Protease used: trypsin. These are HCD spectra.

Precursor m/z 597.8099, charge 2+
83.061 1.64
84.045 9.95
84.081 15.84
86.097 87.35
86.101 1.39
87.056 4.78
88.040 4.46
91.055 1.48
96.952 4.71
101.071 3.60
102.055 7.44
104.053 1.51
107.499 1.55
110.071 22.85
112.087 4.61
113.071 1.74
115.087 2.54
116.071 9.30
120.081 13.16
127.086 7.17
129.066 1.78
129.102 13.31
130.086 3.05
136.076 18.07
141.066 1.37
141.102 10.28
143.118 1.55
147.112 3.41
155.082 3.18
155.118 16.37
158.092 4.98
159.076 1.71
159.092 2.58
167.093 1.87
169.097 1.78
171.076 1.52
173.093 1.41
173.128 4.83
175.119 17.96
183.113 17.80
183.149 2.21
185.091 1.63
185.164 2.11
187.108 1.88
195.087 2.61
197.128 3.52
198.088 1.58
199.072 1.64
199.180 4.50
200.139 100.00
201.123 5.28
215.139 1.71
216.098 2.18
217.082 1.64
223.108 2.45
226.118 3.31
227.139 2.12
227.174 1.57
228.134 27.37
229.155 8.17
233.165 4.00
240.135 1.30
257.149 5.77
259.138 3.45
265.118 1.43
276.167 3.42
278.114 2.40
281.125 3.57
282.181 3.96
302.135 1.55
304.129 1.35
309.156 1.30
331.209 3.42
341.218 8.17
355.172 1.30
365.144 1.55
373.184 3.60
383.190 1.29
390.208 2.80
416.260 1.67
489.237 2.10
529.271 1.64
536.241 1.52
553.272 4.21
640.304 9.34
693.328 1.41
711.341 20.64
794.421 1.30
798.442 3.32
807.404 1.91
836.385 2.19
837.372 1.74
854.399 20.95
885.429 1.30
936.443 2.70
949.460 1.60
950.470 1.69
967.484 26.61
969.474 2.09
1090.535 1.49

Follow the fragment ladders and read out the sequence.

Precursor neutral mass is 1193.605 Da (m/z 597.8099, charge state 2+).

y series, read from the C-terminus, beginning at water plus a proton (19.018):
y1 175.119: +156.101 = R
y2 276.167: +101.048 = T
y3 390.208: +114.041 = N
y4 553.272: +163.064 = Y
y5 640.304: +87.032 = S
y6 711.341: +71.037 = A
y7 854.399: +143.058 = E(+14.02)
y8 967.484: +113.085 = L/I
Spacing between the final y ion and MH+: 227.13 = maybe A + R, or L/I + N, or Q + V; order not shown

b ladder from the N-terminus, baseline proton = 1.007:
b2 228.134: +227.127 = maybe A + R, or L/I + N, or Q + V; order not shown
b3 341.218: +113.084 = L/I

Sequence with mass gaps: (227.127 Da)LE(me)ASYNTR. L stands for leucine or isoleucine, which have the same mass.

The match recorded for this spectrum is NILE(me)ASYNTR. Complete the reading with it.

NI weighs 227.127, for the gap of 227.127.
Peptide mass: 1193.604 Da (calculated).

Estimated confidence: 90%
Identified fragments: {"y(1)": 175.119, "y(2)": 276.167, "y(3)": 390.208, "y(4)": 553.272, "y(5)": 640.304, "y(6)": 711.341, "y(7)": 854.399, "y(8)": 967.484, "b(2)": 228.134, "b(3)": 341.218, "y(1)-NH3": 158.092, "y(2)-NH3": 259.138, "y(3)-NH3": 373.184, "y(4)-NH3": 536.241, "y(6)-H2O": 693.328, "y(7)-H2O": 836.385, "y(7)-NH3": 837.372, "a(1)": 87.056, "a(2)": 200.139, "internal-AS-H2O": 141.066, "internal-AS": 159.076, "internal-NT-H2O": 198.088, "internal-IL-CO": 199.180, "internal-NT": 216.098, "internal-IL": 227.174, "internal-LE(me)-CO": 229.155, "internal-LE(me)": 257.149, "internal-YN": 278.114, "internal-E(me)AS": 302.135, "internal-SYN": 365.144, "L/I immonium": 86.097, "R-NH3 immonium": 112.087, "Y immonium": 136.076}